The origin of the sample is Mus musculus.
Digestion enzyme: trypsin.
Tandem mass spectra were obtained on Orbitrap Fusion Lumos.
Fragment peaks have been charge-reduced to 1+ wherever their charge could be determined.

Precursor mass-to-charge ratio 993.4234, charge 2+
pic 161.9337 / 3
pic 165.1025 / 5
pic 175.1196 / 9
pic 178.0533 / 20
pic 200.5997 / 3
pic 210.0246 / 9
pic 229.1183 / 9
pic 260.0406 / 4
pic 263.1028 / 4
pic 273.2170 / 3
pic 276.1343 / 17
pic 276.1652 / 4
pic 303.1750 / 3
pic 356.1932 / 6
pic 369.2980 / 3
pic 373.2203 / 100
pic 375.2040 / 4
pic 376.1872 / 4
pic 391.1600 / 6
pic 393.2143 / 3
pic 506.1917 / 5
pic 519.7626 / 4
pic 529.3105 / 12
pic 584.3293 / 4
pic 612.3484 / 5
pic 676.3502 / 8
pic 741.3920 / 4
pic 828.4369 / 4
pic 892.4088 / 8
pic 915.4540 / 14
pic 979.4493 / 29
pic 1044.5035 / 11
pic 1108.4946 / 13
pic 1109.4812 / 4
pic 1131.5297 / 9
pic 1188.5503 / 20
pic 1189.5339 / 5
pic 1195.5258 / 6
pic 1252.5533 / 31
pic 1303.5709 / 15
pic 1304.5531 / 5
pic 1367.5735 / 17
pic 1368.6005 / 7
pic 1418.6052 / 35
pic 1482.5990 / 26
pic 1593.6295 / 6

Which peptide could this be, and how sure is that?
1) LDFQDDGSESSEM(ox)GVPTR: 99%

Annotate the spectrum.
y3 at 373.2203; y14-CH4SO at 1418.6052; y12 at 1252.5533; y9 at 979.4493; y14 at 1482.5990; y12-CH4SO at 1188.5503; FQ internal at 276.1343; y13 at 1367.5735; y13-CH4SO at 1303.5709; y9-CH4SO at 915.4540; y10 at 1108.4946; y5 at 529.3105; y1 at 175.1196; y11-CH4SO at 1131.5297; b2 at 229.1183; y8 at 892.4088; y6 at 676.3502; y11 at 1195.5258; y3-NH3 at 356.1932; DFQ internal at 391.1600; y15-NH3 at 1593.6295; y6-CH4SO at 612.3484; DFQD internal at 506.1917; y7-CH4SO at 741.3920; y2 at 276.1652; DF internal at 263.1028; b3 at 376.1872